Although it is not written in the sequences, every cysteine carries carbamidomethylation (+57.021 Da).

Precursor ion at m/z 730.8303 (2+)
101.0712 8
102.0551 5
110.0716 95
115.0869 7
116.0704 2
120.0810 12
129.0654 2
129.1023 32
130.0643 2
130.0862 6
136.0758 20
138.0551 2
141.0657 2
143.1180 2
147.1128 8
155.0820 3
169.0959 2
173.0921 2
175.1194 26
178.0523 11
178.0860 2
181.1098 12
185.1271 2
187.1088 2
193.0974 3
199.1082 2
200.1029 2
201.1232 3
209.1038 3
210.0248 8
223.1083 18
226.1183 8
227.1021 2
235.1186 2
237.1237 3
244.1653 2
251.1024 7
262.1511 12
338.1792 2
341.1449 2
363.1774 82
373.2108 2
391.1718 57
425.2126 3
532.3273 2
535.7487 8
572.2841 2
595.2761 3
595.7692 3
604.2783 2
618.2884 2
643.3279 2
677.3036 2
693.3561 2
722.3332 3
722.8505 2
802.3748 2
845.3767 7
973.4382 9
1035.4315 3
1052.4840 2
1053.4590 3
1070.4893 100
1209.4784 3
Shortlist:
#1 (-17.03)-QAAHPQDSAFSYR (confidence 0.99)
Mods: cyclisation to pyroglutamate on the N-terminus; Calculated monoisotopic mass: 1459.6480 Da; Explained intensity: 77%; Cleavages seen: 9 of 12; Organism: Homo sapiens; Precursor neutral mass: 1459.646 Da; Order taken from the database: Q1-A3, D7-S8
Annotated peaks:
101.0712: Q immonium
110.0716: H immonium
120.0810: F immonium
136.0758: Y immonium
155.0820: a2
175.1194: y1
181.1098: AH-CO internal
209.1038: AH internal
223.1083: SY-CO internal
226.1183: a3
235.1186: HP internal
251.1024: SY internal
338.1792: y2
341.1449: PQD internal
363.1774: a4
391.1718: b4
425.2126: y3
535.7487: y9 2+
572.2841: y4
595.2761: y10-H2O 2+
595.7692: y10-NH3 2+
604.2783: y10 2+
643.3279: y5
845.3767: y7
973.4382: y8
1052.4840: y9-H2O
1053.4590: y9-NH3
1070.4893: y9

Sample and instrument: The specimen is from Homo sapiens. Recorded for this sample: material: colon tissue; method: LC-MS/MS, Q Exactive HF. The spectra were recorded with HCD fragmentation.